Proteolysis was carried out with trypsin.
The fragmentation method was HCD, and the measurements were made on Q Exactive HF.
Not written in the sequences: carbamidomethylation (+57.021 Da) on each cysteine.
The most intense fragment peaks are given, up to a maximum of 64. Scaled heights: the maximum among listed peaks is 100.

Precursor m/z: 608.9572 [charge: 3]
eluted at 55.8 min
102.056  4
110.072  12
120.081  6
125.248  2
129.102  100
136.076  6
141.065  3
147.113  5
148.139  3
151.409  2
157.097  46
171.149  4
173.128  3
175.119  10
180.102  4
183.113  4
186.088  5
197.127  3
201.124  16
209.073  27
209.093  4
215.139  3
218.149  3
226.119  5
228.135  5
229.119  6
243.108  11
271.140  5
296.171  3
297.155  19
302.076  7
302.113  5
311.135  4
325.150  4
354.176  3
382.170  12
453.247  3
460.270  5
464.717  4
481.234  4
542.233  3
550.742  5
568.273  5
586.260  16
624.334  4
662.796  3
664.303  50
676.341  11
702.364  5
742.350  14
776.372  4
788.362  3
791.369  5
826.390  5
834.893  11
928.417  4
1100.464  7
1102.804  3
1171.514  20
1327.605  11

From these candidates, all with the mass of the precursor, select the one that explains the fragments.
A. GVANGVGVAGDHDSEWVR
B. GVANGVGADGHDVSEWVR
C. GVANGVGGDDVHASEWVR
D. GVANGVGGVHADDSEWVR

A. The matched b and y ions number 14 for A, 9 for B, 9 for C and 10 for D.

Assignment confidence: almost certain, 99%
Marked peaks:
mz,ion
175.119,y1
460.270,y3
676.341,y5
791.369,y6
464.717,y7(2+)
550.742,y9(2+)
1171.514,y10
586.260,y10(2+)
1327.605,y12
664.303,y12(2+)
742.350,y14(2+)
834.893,y16(2+)
157.097,b2
228.135,b3
542.233,y9-NH3(2+)
325.150,b4-NH3
382.170,b5-NH3
129.102,a2
186.088,internal AN
243.108,internal ANG
271.140,internal NGV
102.056,imm E
110.072,imm H